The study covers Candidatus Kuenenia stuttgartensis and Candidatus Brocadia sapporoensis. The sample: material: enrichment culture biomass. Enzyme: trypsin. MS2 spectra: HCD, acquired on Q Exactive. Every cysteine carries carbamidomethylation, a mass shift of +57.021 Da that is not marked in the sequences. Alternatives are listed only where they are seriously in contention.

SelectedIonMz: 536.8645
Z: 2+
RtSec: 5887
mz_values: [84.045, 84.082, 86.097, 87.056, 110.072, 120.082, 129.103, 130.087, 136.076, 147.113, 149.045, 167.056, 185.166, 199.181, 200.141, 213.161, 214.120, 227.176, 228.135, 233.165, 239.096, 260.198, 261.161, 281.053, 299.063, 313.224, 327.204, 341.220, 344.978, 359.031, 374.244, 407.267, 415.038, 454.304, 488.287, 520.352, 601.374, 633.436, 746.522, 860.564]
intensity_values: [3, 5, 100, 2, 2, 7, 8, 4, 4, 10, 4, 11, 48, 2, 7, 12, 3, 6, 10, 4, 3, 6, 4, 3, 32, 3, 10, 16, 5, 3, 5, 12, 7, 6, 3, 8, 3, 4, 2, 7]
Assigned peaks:
| m/z | ion |
|---|---|
| 84.082 | imm. K-NH3 |
| 86.097 | imm. L/I |
| 87.056 | imm. N |
| 120.082 | imm. F |
| 129.103 | y1-H2O |
| 130.087 | y1-NH3 |
| 147.113 | y1 |
| 185.166 | a2 |
| 199.181 | internal-LI-CO |
| 200.141 | internal-NL-CO |
| 213.161 | b2 |
| 214.120 | internal-VN |
| 227.176 | internal-LI |
| 228.135 | internal-NL |
| 233.165 | internal-IF-CO |
| 260.198 | y2 |
| 261.161 | internal-IF |
| 327.204 | b3 |
| 341.220 | internal-NLI |
| 374.244 | internal-IIF |
| 407.267 | y3 |
| 454.304 | internal-NLII |
| 520.352 | y4 |
| 633.436 | y5 |
| 746.522 | y6 |
| 860.564 | y7 |
Candidate: IVNLIIFLK (0.99)
Mods: none; Mass error: +8.2 ppm; Explained intensity: 78%; Backbone bonds with an ion: 7 of 8; Protein: RidA family protein (KsCSTR_11150, Q1PYJ8); Protein positions: 114-122; Protein's organism: Kuenenia stuttgartiensis; Measured neutral mass: 1071.714 Da